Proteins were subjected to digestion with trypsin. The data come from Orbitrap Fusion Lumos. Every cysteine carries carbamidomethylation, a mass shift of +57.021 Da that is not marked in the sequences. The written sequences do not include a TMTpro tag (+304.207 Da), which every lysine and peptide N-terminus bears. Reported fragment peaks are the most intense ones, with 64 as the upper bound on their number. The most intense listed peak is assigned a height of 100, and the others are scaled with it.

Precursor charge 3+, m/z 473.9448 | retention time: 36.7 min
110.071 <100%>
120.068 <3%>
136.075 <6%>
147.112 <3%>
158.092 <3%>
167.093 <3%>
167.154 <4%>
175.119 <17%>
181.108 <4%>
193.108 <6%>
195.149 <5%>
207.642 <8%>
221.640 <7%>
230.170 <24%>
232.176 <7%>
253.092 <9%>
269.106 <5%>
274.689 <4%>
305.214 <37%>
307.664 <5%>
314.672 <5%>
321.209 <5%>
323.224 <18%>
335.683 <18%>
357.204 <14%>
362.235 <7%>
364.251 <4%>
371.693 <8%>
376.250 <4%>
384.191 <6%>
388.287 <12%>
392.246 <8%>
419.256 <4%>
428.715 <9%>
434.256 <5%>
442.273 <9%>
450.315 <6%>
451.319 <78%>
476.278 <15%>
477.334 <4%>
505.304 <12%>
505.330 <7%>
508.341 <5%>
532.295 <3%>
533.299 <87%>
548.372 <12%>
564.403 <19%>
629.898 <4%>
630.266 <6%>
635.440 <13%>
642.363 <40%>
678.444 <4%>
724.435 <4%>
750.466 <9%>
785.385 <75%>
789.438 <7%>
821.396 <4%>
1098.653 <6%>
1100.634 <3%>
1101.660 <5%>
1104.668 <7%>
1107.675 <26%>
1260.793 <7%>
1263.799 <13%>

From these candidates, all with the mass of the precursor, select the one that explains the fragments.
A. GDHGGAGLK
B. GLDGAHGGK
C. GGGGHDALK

Answer: C
How many b and y ions does each candidate match? 5 for A, 3 for B and 11 for C.

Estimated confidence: 99%
Fragment ions: 451.32: y1+, 564.40: y2+, 635.44: y3+, 750.47: y4+, 362.24: b1+, 419.26: b2+, 476.28: b3+, 533.30: b4+, 335.68: b5++, 785.39: b6+, 428.72: b7++, 384.19: b6-H2O++, 505.30: a4+, 253.09: int. HD, 110.07: Imm-H, 305.21: intact tag